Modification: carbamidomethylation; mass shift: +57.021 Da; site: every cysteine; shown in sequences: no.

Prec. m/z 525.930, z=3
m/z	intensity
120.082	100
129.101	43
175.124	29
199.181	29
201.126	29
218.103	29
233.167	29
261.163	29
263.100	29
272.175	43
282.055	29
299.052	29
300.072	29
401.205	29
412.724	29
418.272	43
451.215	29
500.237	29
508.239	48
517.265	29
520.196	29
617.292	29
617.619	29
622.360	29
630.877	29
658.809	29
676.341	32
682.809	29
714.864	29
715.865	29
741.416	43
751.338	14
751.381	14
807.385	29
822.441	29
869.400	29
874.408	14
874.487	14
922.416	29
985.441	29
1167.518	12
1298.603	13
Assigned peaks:
676.34  y(5)
807.39  y(6)
922.42  y(7)
714.86  y(11)^2
261.16  b(2)
508.24  b(8)^2
1298.60  y(10)-17
751.38  b(6)-18
233.17  a(2)
120.08  F immonium
Plausible peptides:
1. FLQKHDMDLICR	secure, 99%
PTMs: only the fixed ones | Molecular formula: C68H110N20O19S2 | Theoretical neutral mass: 1574.7698 Da | Share of listed intensity explained: 28% | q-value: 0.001 | Neutral mass: 1574.768 Da | Order not shown by the fragments: Q3-H5, L9-R12

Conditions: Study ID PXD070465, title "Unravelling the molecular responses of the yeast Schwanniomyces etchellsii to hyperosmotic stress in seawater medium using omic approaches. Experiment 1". Conditions of this sample: organism: Schwanniomyces etchellsii; strain: CECT 11406; material: yeast cells. Cleaved with trypsin. Mass spectrometer used: TripleTOF 6600+.